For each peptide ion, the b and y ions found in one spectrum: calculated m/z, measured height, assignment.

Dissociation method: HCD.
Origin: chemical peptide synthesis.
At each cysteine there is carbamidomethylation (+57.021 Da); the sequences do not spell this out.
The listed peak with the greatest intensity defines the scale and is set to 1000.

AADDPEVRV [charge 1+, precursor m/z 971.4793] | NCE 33
-----
274.187	70 (y2)
373.135	20 (b4)
373.256	200 (y3)
599.351	1000 (y5)
698.299	10 (b7)
714.378	100 (y6)
854.400	20 (b8)
-----

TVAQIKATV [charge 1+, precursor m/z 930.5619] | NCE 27
-----
201.123	190 (b2)
400.219	630 (b4)
418.266	520 (y4)
513.303	550 (b5)
531.350	250 (y5)
641.398	120 (b6)
712.435	1000 (b7)
730.446	170 (y7)
813.483	510 (b8)
-----

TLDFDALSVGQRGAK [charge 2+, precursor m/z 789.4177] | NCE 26
-----
147.113	170 (y1)
215.139	220 (b2)
275.171	30 (y3)
330.166	400 (b3)
431.272	50 (y4)
477.234	40 (b4)
493.791	140 (y10^2)
559.331	60 (y5)
592.261	220 (b5)
616.353	670 (y6)
624.838	800 (y12^2)
663.298	200 (b6)
682.352	740 (y13^2)
715.421	320 (y7)
738.894	100 (y14^2)
776.383	150 (b7)
802.453	1000 (y8)
863.415	40 (b8)
915.537	480 (y9)
986.574	530 (y10)
1101.601	360 (y11)
1248.670	130 (y12)
1360.686	40 (b13)
1363.696	270 (y13)
1431.723	100 (b14)
-----

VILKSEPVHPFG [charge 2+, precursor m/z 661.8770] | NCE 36
-----
213.160	670 (b2)
223.108	310 (y2)
320.160	1000 (y3)
326.244	70 (b3)
454.339	40 (b4)
457.219	210 (y4)
499.259	90 (y9^2)
502.300	40 (b9^2)
541.371	50 (b5)
555.801	30 (y10^2)
556.288	20 (y5)
653.341	340 (y6)
670.413	110 (b6)
767.466	40 (b7)
782.383	50 (y7)
866.535	140 (b8)
869.415	370 (y8)
997.510	280 (y9)
1003.594	190 (b9)
1110.594	220 (y10)
-----

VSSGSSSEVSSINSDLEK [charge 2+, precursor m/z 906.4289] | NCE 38
-----
147.113	190 (y1)
187.108	250 (b2)
274.140	50 (b3)
276.155	180 (y2)
331.161	40 (b4)
389.239	350 (y3)
418.193	30 (b5)
504.266	270 (y4)
591.298	440 (y5)
654.320	30 (y12^2)
705.341	700 (y6)
721.300	70 (b8)
818.425	210 (y7)
905.457	410 (y8)
992.490	1000 (y9)
1091.558	380 (y10)
1220.600	130 (y11)
1307.633	170 (y12)
1394.665	90 (y13)
1481.697	20 (y14)
-----

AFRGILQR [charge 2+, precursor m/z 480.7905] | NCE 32
-----
175.119	990 (y1)
219.113	180 (b2)
303.178	90 (y2)
329.705	30 (b6^2)
371.738	130 (y6^2)
375.214	200 (b3)
393.735	30 (b7^2)
416.262	260 (y3)
432.235	50 (b4)
445.272	110 (y7^2)
529.346	90 (y4)
545.319	340 (b5)
586.367	1000 (y5)
658.404	610 (b6)
742.468	20 (y6)
786.462	480 (b7)
-----